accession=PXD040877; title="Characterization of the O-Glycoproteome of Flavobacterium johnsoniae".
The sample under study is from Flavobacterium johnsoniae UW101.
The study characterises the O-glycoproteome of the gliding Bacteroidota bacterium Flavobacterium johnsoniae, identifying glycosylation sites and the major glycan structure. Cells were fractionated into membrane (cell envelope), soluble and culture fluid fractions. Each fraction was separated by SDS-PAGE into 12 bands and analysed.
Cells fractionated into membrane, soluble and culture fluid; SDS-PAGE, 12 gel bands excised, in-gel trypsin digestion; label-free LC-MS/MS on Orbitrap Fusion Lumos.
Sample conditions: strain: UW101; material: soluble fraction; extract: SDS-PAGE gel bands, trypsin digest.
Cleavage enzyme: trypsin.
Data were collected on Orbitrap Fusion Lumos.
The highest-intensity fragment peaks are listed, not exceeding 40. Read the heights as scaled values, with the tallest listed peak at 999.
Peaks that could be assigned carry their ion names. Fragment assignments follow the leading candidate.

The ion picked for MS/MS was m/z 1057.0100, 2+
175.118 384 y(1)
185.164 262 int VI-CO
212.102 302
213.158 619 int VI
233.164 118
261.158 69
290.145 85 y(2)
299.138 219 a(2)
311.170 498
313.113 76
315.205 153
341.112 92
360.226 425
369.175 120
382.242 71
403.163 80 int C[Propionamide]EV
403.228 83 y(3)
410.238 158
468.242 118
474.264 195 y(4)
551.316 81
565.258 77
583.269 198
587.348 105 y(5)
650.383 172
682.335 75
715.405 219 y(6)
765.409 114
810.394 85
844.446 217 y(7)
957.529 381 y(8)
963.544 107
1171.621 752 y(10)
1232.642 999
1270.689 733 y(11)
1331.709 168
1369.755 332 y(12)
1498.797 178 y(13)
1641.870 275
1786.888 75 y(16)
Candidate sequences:
1. YYGGC[Propionamide]EVVDVIEQIAIDR, 0.70
2. another sequence or form, 0.30
Measured neutral mass: 2112.005 Da